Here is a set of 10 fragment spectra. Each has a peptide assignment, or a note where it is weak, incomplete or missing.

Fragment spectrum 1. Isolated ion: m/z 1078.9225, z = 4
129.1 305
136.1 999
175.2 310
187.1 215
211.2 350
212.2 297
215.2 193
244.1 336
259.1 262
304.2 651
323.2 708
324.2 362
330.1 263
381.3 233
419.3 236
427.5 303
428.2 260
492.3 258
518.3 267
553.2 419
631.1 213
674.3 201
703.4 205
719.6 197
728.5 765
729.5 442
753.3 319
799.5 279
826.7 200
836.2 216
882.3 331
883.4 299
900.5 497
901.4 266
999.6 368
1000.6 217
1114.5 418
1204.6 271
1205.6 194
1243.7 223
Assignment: unassigned

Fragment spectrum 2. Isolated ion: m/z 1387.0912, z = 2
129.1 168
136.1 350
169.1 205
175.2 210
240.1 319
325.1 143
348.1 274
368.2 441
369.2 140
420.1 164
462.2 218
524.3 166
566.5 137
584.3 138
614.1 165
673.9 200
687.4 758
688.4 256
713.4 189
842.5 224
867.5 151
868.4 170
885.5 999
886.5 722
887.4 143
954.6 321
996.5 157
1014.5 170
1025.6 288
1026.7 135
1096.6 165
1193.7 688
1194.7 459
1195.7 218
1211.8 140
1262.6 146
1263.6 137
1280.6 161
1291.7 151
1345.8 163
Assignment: no confident match

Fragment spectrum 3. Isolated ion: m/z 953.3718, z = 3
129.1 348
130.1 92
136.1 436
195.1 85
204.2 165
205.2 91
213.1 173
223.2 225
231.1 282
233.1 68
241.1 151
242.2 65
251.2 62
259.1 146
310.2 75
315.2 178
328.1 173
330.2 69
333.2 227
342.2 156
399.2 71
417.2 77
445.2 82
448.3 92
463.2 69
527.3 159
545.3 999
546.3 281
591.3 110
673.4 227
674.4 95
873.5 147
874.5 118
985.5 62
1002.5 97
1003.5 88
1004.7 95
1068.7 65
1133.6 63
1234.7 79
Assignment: EES[Phospho]YESSGEHES[Phospho]LTMESLKPDEGK
Confidence: long shot, 15%
Next best: EESYES[Phospho]S[Phospho]GEHESLTMESLKPDEGK - long shot, 15%; EESYES[Phospho]SGEHES[Phospho]LTMESLKPDEGK - long shot, 15%; EESYESS[Phospho]GEHES[Phospho]LTMESLKPDEGK - long shot, 15%
Identified fragments (first sequence):
y2 204.2
y3 333.2
y4 448.3
y5 545.3
y6 673.4
y8 873.5
y9 1002.5
y10 1133.6
y11 1234.7
b2 259.1
y1-H2O 129.1
y3-H2O 315.2
y5-H2O 527.3
y9-NH3 985.5
b2-H2O 241.1
b3-H3PO4 328.1
a2 231.1
Imm-Y 136.1
y5 M+1 546.3

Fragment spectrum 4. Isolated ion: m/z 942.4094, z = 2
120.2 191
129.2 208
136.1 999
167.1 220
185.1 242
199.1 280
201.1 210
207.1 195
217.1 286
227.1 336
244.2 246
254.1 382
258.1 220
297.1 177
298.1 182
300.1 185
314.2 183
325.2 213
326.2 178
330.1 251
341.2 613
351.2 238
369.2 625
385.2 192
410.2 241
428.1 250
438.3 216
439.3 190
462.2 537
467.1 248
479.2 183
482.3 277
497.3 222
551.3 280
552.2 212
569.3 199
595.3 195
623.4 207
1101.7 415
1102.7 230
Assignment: S[Phospho]PSDLSPESPVLSS[Phospho]PPK
Confidence: long shot, 30%
Next best: S[Phospho]PSDLSPESPVLS[Phospho]SPPK - long shot, 25%; SPSDLS[Phospho]PESPVLSS[Phospho]PPK - long shot, 10%; SPS[Phospho]DLSPESPVLSS[Phospho]PPK - long shot, 5%
Identified fragments (first sequence):
y2 244.2
y3 341.2
y5 595.3
b4 467.1
y1-H2O 129.2
y2-NH3 227.1
y4-H3PO4 410.2
y5-H3PO4 497.3
b2-H3PO4 167.1
b3-H3PO4 254.1
b4-H3PO4 369.2
b5-H3PO4 482.3
b6-H3PO4 569.3

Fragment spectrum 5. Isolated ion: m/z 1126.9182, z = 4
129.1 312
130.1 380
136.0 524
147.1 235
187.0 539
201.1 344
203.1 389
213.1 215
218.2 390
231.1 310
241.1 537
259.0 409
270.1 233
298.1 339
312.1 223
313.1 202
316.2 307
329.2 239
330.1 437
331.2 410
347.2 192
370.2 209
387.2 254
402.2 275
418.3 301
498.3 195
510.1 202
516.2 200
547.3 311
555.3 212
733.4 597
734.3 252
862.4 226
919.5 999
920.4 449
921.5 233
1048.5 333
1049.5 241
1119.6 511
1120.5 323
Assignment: not identified

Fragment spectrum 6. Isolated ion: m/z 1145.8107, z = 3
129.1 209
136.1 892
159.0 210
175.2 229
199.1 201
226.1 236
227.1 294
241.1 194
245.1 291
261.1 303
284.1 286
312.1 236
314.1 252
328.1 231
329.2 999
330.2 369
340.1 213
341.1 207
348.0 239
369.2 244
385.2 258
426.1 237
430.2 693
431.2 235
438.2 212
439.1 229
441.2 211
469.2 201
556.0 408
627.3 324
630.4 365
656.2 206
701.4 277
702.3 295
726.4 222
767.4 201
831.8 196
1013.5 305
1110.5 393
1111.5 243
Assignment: no reliable match

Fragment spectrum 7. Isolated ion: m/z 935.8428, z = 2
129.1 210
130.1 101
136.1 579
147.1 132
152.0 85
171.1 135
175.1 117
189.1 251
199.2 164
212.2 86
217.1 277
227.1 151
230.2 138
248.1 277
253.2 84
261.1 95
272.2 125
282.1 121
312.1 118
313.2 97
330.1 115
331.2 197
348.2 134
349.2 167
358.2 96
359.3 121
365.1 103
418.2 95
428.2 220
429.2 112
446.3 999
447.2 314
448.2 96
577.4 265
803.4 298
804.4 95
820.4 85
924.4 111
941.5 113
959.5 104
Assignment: SENSS[Phospho]TQSS[Phospho]PEMPTTK
Confidence: toss-up, 40%
Next best: SENSST[Phospho]QSS[Phospho]PEMPTTK - long shot, 30%; SENSS[Phospho]TQS[Phospho]SPEMPTTK - long shot, 10%; SENSSTQS[Phospho]S[Phospho]PEMPTTK - long shot, 5%
Identified fragments (first sequence):
y1 147.1
y2 248.1
y3 349.2
y4 446.3
y5 577.4
y7 803.4
b2 217.1
b4 418.2
y1-H2O 129.1
y2-H2O 230.2
y4-H2O 428.2
y9-H3PO4 959.5
b2-H2O 199.2
a2 189.1
b3 or y3-H2O 331.2
y4 M+1 447.2
y7 M+1 804.4

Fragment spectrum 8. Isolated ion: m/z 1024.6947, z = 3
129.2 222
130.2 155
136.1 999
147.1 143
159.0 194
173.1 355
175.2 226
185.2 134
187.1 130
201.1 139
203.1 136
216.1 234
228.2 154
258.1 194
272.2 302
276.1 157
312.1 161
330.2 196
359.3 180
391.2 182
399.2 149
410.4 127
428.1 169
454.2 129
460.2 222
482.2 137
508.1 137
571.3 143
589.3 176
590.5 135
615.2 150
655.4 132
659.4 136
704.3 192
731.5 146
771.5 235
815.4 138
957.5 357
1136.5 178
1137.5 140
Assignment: none found

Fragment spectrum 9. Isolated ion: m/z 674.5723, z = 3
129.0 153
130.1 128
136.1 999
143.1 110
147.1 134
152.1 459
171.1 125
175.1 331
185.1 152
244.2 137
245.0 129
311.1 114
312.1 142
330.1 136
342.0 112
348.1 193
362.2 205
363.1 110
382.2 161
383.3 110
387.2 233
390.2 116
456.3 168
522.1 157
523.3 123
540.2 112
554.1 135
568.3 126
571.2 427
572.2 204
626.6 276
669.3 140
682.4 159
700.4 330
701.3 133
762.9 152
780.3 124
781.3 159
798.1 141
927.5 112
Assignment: GPS[Phospho]SQEDESGGLEDS[Phospho]PDR
Confidence: toss-up, 45%
Next best: GPSS[Phospho]QEDESGGLEDS[Phospho]PDR - long shot, 35%; GPSSQEDES[Phospho]GGLEDS[Phospho]PDR - long shot, 15%
Identified fragments (first sequence):
y1 175.1
y3 387.2
y4 554.1
y5 669.3
b7 781.3
y5-H3PO4 571.2
y6-H3PO4 700.4
y6-H2O 780.3
b4-H3PO4 311.1
b6-H3PO4 568.3
y4-H3PO4 or y7(2+) 456.3
y5-H3PO4 M+1 572.2
y6-H3PO4 M+1 701.3

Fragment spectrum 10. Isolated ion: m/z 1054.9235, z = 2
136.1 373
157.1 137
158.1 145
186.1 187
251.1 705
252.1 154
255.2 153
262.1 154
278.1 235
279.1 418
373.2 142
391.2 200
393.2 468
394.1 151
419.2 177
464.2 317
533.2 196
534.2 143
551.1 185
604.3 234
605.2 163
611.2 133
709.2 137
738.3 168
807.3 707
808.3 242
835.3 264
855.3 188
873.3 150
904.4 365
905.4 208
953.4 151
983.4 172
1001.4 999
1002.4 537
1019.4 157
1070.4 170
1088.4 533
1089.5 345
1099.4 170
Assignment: DYNASASTISPPS[Phospho]SMEEDK
Confidence: toss-up, 45%
Next best: DYNASASTIS[Phospho]PPSSMEEDK - long shot, 30%; DYNASASTISPPSS[Phospho]MEEDK - long shot, 20%
Identified fragments (first sequence):
y2 262.1
y3 391.2
y6 738.3
y9 1099.4
b2 279.1
b3 393.2
b4 464.2
b5 551.1
b7 709.2
y3-H2O 373.2
y7-H3PO4 807.3
y8-H3PO4 904.4
y9-H3PO4 1001.4
y10-H3PO4 1088.4
b5-H2O 533.2
b6-H2O 604.3
a2 251.1
Imm-Y 136.1
b3 M+1 394.1
y7-H3PO4 M+1 808.3
y10-H3PO4 M+1 1089.5

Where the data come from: Sample species: Mus musculus. MS/MS acquired on Orbitrap Fusion Lumos. The fragment scans are low resolution (about ±0.5 m/z).